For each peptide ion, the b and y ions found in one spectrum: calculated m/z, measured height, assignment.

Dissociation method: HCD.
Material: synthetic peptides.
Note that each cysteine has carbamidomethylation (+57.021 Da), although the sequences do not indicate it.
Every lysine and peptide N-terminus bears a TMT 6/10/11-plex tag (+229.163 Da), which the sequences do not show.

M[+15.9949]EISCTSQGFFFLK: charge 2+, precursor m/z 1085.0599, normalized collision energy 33
- 376.2757  999 y1+
- 377.2056  110 b1+
- 489.3598  500 y2+
- 506.2482  260 b2+
- 619.3323  250 b3+
- 636.4282  380 y3+
- 706.3643  70 b4+
- 783.4966  310 y4+
- 930.5651  130 y5+
- 967.4426  50 b6+
- 987.5865  370 y6+
- 1054.4746  50 b7+
- 1115.6451  90 y7+
- 1182.5332  50 b8+
- 1202.6771  160 y8+
- 1239.5547  60 b9+
- 1303.7247  140 y9+
- 1463.7555  70 y10+
- 1550.7875  150 y11+
- 1663.8716  40 y12+
- 1793.8440  40 b13+

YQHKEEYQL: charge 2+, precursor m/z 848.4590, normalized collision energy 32
- 393.2336  230 b1+
- 508.3081  210 b4++
- 521.2921  290 b2+
- 572.8294  330 b5++
- 588.3165  30 y7++
- 637.3507  849 b6++
- 658.3510  120 b3+
- 718.8824  629 b7++
- 782.9116  999 b8++
- 1015.6089  20 b4+
- 1038.5669  170 y6+
- 1175.6259  160 y7+
- 1273.6941  40 b6+
- 1303.6843  70 y8+
- 1436.7574  20 b7+

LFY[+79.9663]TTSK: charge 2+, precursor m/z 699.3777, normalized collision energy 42
- 343.2543  999 b1+
- 376.2757  410 y1+
- 463.3078  410 y2+
- 490.3227  529 b2+
- 564.3555  330 y3+
- 665.4031  320 y4+
- 733.3524  230 b3+
- 834.4000  90 b4+
- 908.4328  100 y5+
- 935.4477  30 b5+
- 1055.5012  120 y6+

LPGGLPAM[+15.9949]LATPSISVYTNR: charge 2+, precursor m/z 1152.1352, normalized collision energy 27
- 175.1190  50 y1+
- 343.2543  999 b1+
- 390.2096  20 y3+
- 497.3285  30 b3+
- 553.2729  80 y4+
- 554.3500  60 b4+
- 652.3413  20 y5+
- 667.4340  500 b5+
- 739.3734  90 y6+
- 818.9218  80 y15++
- 835.5239  30 b7+
- 981.0117  889 y19++
- 982.5593  20 b8+
- 1036.5422  260 y9+
- 1095.6433  50 b9+
- 1137.5898  100 y10+
- 1166.6805  50 b10+
- 1208.6270  70 y11+
- 1267.7281  90 b11+
- 1321.7111  40 y12+
- 1636.8363  120 y15+
- 1961.0161  90 y19+

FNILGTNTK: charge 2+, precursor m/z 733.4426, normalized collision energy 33
- 376.2757  370 y1+
- 377.2386  460 b1+
- 477.3234  220 y2+
- 491.2816  589 b2+
- 591.3663  230 y3+
- 604.3656  709 b3+
- 692.4140  210 y4+
- 717.4497  619 b4+
- 749.4355  999 y5+
- 774.4711  180 b5+
- 862.5195  779 y6+
- 875.5188  130 b6+
- 975.6036  200 y7+
- 989.5618  110 b7+
- 1089.6465  330 y8+
- 1090.6094  210 b8+

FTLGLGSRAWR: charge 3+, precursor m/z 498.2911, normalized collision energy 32
- 175.1190  739 y1+
- 294.6719  30 y4++
- 338.1879  50 y5++
- 361.1983  120 y2+
- 366.6986  70 y6++
- 377.2386  160 b1+
- 423.2407  40 y7++
- 432.2354  290 y3+
- 451.7514  80 y8++
- 478.2863  490 b2+
- 508.2934  90 y9++
- 531.3189  190 b8++
- 558.8173  270 y10++
- 566.8375  150 b9++
- 591.3704  160 b3+
- 648.3918  999 b4+
- 659.8771  400 b10++
- 732.3900  30 y6+
- 761.4759  140 b5+
- 818.4974  60 b6+
- 902.4955  20 y8+
- 905.5294  20 b7+
- 1116.6272  10 y10+

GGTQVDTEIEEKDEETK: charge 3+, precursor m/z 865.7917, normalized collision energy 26
- 604.3503  250 y6++
- 668.8716  500 y7++
- 735.4086  500 y4+
- 787.4147  500 b6+
- 789.9350  250 y9++
- 850.4355  250 y5+
- 904.9801  999 y11++
- 930.9832  749 b13++
- 1060.0258  250 b15++

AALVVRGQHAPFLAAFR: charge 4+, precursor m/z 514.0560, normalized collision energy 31
- 175.1190  50 y1+
- 301.2073  10 b1+
- 322.1874  30 y2+
- 372.2444  20 b2+
- 387.9066  440 b9+++
- 393.2245  100 y3+
- 411.2371  480 y7++
- 411.5857  240 b10+++
- 420.2869  10 b6++
- 443.9366  60 b11+++
- 446.7556  30 y8++
- 448.7976  10 b7++
- 464.2616  350 y4+
- 485.3285  30 b3+
- 492.9594  110 b12+++
- 512.8269  549 b8++
- 530.6541  30 b13+++
- 554.3331  10 b14+++
- 577.3456  430 y5+
- 581.3563  849 b9++
- 584.3969  10 b4+
- 616.8749  999 b10++
- 665.4012  10 b11++
- 724.4141  280 y6+
- 735.4099  10 y13++
- 738.9355  80 b12++
- 821.4669  659 y7+
- 892.5040  20 y8+
- 1024.6465  20 b8+

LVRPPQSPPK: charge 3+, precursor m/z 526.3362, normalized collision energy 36
- 237.1679  70 y2++
- 285.6943  500 y3++
- 299.7155  110 b3++
- 329.2103  20 y4++
- 343.2543  300 b1+
- 348.2419  20 b4++
- 376.2757  629 y1+
- 396.7683  140 b5++
- 441.7660  60 y6++
- 442.3227  210 b2+
- 460.7976  160 b6++
- 473.3285  809 y2+
- 552.8400  100 b8++
- 568.3429  90 y8++
- 570.3813  999 y3+
- 598.4238  180 b3+
- 601.3664  50 b9++
- 617.8771  310 y9++
- 657.4133  539 y4+
- 785.4719  80 y5+
- 882.5247  90 y6+
- 920.5879  70 b6+
- 979.5774  300 y7+
- 1007.6199  180 b7+

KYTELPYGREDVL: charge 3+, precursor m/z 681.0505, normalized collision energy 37
- 132.1019  50 y1+
- 231.1703  40 y2+
- 294.2177  140 b1++
- 375.7494  90 b2++
- 426.2732  220 b3++
- 474.7429  40 y8++
- 475.2399  30 y4+
- 490.7945  999 b4++
- 547.3365  569 b5++
- 587.4281  100 b1+
- 595.8629  60 b6++
- 677.3946  100 b7++
- 688.3624  70 y6+
- 705.9053  90 b8++
- 851.4258  90 y7+
- 905.9906  40 b11++
- 948.4785  430 y8+
- 980.5817  90 b4+
- 1061.5626  110 y9+
- 1093.6658  70 b5+
- 1190.6052  40 y10+
- 1291.6528  50 y11+
- 1454.7162  30 y12+

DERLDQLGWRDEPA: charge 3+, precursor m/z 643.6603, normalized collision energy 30
- 187.1077  180 y2+
- 315.6741  50 b3++
- 345.1971  240 b1+
- 372.2161  20 b4++
- 429.7296  999 b5++
- 474.2397  20 b2+
- 493.7589  70 b6++
- 550.3009  30 b7++
- 578.8116  20 b8++
- 671.8513  40 b9++
- 728.3706  40 y12++
- 773.3577  20 y6+
- 792.8919  260 y13++
- 807.4153  20 b11++
- 830.3792  80 y7+
- 858.4518  20 b5+
- 943.4632  40 y8+
- 1071.5217  220 y9+
- 1186.5487  20 y10+

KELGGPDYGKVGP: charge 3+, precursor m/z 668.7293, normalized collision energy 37
- 116.0706  60 y1+
- 173.0921  80 y2+
- 272.1605  10 y3+
- 294.2177  100 b1++
- 358.7390  330 b2++
- 415.2810  180 b3++
- 443.7917  150 b4++
- 472.3025  200 b5++
- 520.8289  40 b6++
- 531.2951  10 y8++
- 578.3423  999 b7++
- 587.4281  60 b1+
- 629.4184  40 y4+
- 659.8740  100 b8++
- 686.4398  120 y5+
- 688.3847  50 b9++
- 716.4707  50 b2+
- 829.5547  30 b3+
- 849.5032  160 y6+
- 867.0137  70 b10++
- 886.5762  40 b4+
- 943.5977  50 b5+
- 964.5301  30 y7+
- 1061.5829  40 y8+
- 1118.6044  30 y9+
- 1155.6774  50 b7+
- 1175.6259  40 y10+
- 1288.7098  30 y11+
- 1375.7622  20 b9+
- 1417.7524  10 y12+

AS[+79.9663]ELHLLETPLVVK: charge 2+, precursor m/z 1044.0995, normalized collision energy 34
- 376.2757  999 y1+
- 475.3441  410 y2+
- 574.4125  190 y3+
- 710.3323  150 b4+
- 784.5494  509 y5+
- 847.3912  150 b5+
- 885.5970  240 y6+
- 1014.6396  350 y7+
- 1127.7238  320 y8+
- 1240.8077  210 y9+
- 1377.8667  150 y10+